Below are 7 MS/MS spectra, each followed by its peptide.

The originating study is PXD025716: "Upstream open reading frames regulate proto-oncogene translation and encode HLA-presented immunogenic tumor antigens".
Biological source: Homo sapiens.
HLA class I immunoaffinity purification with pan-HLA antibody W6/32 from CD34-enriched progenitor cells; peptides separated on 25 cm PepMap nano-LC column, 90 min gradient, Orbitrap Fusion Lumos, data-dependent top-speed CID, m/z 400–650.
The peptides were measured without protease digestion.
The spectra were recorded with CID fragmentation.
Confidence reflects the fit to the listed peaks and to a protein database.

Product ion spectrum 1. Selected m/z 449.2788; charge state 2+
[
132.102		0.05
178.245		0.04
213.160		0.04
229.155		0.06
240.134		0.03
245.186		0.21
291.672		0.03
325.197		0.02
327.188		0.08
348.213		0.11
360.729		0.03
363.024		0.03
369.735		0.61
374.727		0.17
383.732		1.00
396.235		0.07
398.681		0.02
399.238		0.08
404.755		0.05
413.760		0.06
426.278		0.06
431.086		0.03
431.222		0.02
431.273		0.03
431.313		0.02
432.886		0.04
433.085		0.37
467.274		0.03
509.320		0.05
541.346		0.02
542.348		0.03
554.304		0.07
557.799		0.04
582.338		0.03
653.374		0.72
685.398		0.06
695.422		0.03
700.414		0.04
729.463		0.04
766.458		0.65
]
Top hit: APARASVIL (0.99)
Modifications: none
Order taken from the database: none
Peak annotations: y1 +L 132.102 | y2 +I 245.186 | y7 729.463 | y8++ +P 413.760 | b3 +APA 240.134 | b4 +R 396.235 | b5 +A 467.274 | b6 +S 554.304 | b7 +V 653.374 | b7++ 327.188 | b8 +I 766.458 | b8++ 383.732 | y8-H2O++ 404.755 | b8-H2O++ 374.727 | int. VI 213.160 | int. PAR 325.197 | int. PARASV 582.338

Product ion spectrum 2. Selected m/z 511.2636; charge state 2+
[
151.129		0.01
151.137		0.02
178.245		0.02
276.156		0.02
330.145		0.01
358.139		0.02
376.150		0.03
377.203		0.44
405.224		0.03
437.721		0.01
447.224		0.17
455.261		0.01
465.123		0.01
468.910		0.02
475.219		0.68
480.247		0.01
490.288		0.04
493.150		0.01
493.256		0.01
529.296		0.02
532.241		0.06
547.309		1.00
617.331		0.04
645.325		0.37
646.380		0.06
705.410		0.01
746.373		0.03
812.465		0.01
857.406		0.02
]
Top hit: [Gln->pyro-Glu]-QTYVGITEK (0.99)
Modifications: cyclisation to pyroglutamate on the N-terminus
Order taken from the database: Q1-T2, E8-K9
Peak annotations: y2 +EK 276.156 | y3 +T 377.203 | y4 +I 490.288 | y5 +G 547.309 | y6 +V 646.380 | y7++ +Y 405.224 | b3 +[Gln->pyro-Glu]-QTY 376.150 | b4 +V 475.219 | b5 +G 532.241 | b6 +I 645.325 | b7 +T 746.373 | y5-H2O 529.296 | b3-H2O 358.139 | b8-H2O 857.406 | a4 447.224 | a6 617.331

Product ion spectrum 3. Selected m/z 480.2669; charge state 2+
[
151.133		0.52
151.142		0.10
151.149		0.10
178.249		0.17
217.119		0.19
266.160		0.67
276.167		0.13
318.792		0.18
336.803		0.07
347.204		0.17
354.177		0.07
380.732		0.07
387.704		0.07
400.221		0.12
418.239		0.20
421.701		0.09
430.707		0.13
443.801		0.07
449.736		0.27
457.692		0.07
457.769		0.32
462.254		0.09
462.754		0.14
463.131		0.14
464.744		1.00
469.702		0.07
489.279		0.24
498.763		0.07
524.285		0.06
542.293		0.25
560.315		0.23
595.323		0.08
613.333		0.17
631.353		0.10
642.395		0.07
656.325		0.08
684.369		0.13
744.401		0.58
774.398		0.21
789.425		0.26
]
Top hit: AVSAAAAAATR (0.99)
Modifications: none
Order taken from the database: A1-V2, S3-A4, T10-R11
Peak annotations: y2 +TR 276.167 | y3 +A 347.204 | y4 +A 418.239 | y5 +A 489.279 | y6 +A 560.315 | y7 +A 631.353 | y9 +SA 789.425 | b5 400.221 | b7 +AA 542.293 | b8 +A 613.333 | b9 +A 684.369 | b7-H2O 524.285 | b8-H2O 595.323

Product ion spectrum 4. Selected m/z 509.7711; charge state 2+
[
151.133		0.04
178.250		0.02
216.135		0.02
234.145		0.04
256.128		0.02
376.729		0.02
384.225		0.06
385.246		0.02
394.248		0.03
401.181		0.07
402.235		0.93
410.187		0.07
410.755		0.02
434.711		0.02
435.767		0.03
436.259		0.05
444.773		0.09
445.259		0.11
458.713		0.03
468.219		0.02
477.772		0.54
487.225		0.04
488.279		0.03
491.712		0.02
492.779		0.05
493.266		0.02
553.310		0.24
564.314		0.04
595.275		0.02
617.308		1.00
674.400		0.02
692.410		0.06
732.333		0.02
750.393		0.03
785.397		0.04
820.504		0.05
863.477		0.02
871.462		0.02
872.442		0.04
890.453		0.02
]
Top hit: VVM[Oxidation]RDPASK (0.90)
Modifications: oxidation on M3
Order taken from the database: V1-D5, P6-A7, S8-K9
Peak annotations: y2 +SK 234.145 | y4 +PA 402.235 | b5 617.308 | b7 +PA 785.397 | y2-H2O 216.135 | y4-H2O 384.225 | b5-CH4SO 553.310 | parent-CH4SO++ 477.772 | int. PAS 256.128

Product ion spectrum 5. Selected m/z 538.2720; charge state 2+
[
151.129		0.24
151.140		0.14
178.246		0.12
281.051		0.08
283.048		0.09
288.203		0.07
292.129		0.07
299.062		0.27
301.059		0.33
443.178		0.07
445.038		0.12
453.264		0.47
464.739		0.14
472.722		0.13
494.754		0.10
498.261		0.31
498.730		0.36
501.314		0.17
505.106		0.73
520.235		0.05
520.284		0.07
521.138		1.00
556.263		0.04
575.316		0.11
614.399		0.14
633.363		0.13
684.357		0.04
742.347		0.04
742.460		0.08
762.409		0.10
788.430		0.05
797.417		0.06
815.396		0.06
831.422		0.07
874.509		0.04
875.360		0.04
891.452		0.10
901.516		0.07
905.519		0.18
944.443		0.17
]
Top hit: SPEELKMEL (0.99)
Modifications: none
Order taken from the database: none
Peak annotations: y4 520.284 | y5 +L 633.363 | y6 +E 762.409 | y7 +E 891.452 | y8++ +P 494.754 | b4 443.178 | b5 +L 556.263 | b6 +K 684.357 | b7 +M 815.396 | b8 +E 944.443 | b8++ 472.722
Likely also present: AVYQINVLR/2 at m/z 538.32, with y2 288.203 | y4 501.314 | b5 575.316 | y5 614.399 | y6 742.460 | b7 788.430 | b8 901.516 | y7 905.519

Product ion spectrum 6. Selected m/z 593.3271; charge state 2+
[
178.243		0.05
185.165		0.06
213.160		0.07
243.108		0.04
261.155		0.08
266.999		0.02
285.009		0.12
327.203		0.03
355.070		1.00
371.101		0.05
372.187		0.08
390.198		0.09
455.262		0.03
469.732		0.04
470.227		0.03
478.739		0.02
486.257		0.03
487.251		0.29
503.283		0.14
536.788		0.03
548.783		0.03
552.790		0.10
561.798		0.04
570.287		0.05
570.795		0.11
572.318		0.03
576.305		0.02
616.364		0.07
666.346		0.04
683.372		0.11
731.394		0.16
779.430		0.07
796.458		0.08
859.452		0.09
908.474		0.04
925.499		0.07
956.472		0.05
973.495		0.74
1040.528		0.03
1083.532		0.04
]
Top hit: LVNQDILENK (0.99)
Modifications: none
Order taken from the database: N9-K10
Peak annotations: y2 +NK 261.155 | y3 +E 390.198 | y4 +L 503.283 | y5 +I 616.364 | y6 +D 731.394 | y7 +Q 859.452 | y8 +N 973.495 | y8++ 487.251 | y9++ +V 536.788 | b2 +LV 213.160 | b3 +N 327.203 | b4 +Q 455.262 | b5 +D 570.287 | b6 +I 683.372 | b7 +L 796.458 | b8 +E 925.499 | y3-H2O 372.187 | y4-NH3 486.257 | y8-NH3 956.472 | y8-NH3++ 478.739 | b6-NH3 666.346 | b7-NH3 779.430 | b8-NH3 908.474 | a2 185.165 | int. NQ 243.108

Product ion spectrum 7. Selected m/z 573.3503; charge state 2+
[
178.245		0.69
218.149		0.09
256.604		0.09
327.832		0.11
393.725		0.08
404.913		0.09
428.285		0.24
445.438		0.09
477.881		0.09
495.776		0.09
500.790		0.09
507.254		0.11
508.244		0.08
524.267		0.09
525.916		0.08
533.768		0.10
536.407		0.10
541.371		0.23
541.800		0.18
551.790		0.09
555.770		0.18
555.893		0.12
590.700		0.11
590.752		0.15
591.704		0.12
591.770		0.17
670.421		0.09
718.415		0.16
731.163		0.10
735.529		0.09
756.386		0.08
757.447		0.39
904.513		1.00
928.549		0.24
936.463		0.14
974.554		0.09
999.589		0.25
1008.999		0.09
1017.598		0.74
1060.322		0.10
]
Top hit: KLFSELPLAK (0.99)
Modifications: none
Order taken from the database: P7-L8
Peak annotations: y2 +AK 218.149 | y4 +PL 428.285 | y5 +L 541.371 | y6 +E 670.421 | y7 +S 757.447 | y8 +F 904.513 | y9 +L 1017.598 | b6 718.415 | b8 +PL 928.549 | b9 +A 999.589 | y9-NH3++ 500.790